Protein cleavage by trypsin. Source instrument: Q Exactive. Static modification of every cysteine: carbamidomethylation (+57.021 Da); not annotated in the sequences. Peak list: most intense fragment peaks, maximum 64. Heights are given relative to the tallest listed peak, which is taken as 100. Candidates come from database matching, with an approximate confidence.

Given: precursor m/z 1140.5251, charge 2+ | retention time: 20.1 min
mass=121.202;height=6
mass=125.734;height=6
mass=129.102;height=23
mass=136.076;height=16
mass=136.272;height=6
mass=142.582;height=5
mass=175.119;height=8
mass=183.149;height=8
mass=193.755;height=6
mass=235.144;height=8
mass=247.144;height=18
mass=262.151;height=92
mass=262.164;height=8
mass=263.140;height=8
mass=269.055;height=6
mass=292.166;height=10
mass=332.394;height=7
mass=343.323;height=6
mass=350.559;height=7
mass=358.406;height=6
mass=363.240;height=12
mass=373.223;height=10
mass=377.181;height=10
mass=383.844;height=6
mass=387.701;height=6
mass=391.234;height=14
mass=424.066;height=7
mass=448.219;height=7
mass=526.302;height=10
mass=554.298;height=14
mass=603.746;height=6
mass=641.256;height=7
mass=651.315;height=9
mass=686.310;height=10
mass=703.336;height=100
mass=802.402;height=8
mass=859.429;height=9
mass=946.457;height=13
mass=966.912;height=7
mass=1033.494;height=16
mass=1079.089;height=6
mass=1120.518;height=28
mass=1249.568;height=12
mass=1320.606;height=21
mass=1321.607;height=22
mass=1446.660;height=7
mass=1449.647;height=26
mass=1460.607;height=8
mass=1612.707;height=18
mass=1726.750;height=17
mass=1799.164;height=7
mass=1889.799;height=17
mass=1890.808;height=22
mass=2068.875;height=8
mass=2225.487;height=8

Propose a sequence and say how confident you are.
KYVYNYEAESSSGVPGTADSR (high, 99%)

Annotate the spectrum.
y1 +R (175.119), y2 +S (262.151), y3 +D (377.181), y4 +A (448.219), y7 +PGT (703.336), y8 +V (802.402), y9 +G (859.429), y10 +S (946.457), y11 +S (1033.494), y12 +S (1120.518), y13 +E (1249.568), y14 +A (1320.606), y15 +E (1449.647), y16 +Y (1612.707), y17 +N (1726.750), y18 +Y (1889.799), b2 +KY (292.166), b3 +V (391.234), b4 +Y (554.298), y7-NH3 (686.310), b3-H2O (373.223), b5-NH3 (651.315), a3 (363.240), a4 (526.302), YV-CO internal (235.144), YV internal (263.140), imm. Y (136.076), y14 iso1 (1321.607), y18 iso1 (1890.808)